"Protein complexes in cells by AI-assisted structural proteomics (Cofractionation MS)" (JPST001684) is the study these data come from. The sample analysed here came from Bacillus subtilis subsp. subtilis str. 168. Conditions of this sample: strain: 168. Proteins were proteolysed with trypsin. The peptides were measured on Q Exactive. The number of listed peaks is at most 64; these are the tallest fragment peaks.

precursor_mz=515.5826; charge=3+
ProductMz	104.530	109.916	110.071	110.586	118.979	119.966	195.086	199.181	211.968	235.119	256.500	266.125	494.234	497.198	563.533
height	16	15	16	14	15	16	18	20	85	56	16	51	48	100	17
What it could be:
1) GHAVEPSASLVPHED, probable, 90%
Modified residues: none | Chemical formula: C66H101N19O24 | Precursor mass error: -0.5 ppm | Explained intensity: 57% | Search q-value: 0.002 | Protein: Alanine--tRNA ligase (alaS, O34526) | Protein's organism: Bacillus subtilis | Order taken from the database: G1-H2, V4-E5, P6-V11, P12-D15
Peak assignments:
110.071,imm. H
195.086,b2
235.119,internal PH
266.125,b3
494.234,b5
497.198,y4